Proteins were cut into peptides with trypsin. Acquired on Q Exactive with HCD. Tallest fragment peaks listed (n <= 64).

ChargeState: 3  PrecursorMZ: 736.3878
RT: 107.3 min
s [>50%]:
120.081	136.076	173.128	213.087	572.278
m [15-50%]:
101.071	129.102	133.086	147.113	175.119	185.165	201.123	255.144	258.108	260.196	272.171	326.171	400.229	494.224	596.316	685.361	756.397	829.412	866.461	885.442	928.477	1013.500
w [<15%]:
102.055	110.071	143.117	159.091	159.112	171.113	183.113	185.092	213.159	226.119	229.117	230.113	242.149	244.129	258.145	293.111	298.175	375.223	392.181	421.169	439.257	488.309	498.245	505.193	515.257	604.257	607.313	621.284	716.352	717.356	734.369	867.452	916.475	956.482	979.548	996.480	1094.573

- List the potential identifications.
  QTYEVLLSFIQEALGDQPR
ID confidence: 0.90

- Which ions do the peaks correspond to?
  175.119	y_1
272.171	y_2
400.229	y_3
515.257	y_4
572.278	y_5
685.361	y_6
756.397	y_7
885.442	y_8
1013.500	y_9
230.113	b_2
621.284	b_5
734.369	b_6
255.144	y_2-17
996.480	y_9-17
498.245	y_9-18^2+
213.087	b_2-17
505.193	b_4-17
604.257	b_5-17
916.475	b_8-18
101.071	a_1
143.117	internal LG-28
171.113	internal LG
173.128	internal LS-28
183.113	internal LS-18
185.165	internal VL-28
201.123	internal LS
213.159	internal VL
226.119	internal QP
229.117	internal EV
242.149	internal IQ
258.108	internal QE
293.111	internal YE
392.181	internal YEV
102.055	imm E
120.081	imm F
136.076	imm Y

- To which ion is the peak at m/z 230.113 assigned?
  The m/z 230.113 peak is b_2, meaning the first 2 residues (QT), charge 1+.

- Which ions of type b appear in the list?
  b2, b5 and b6.

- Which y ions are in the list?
  y1, y2, y3, y4, y5, y6, y7, y8 and y9.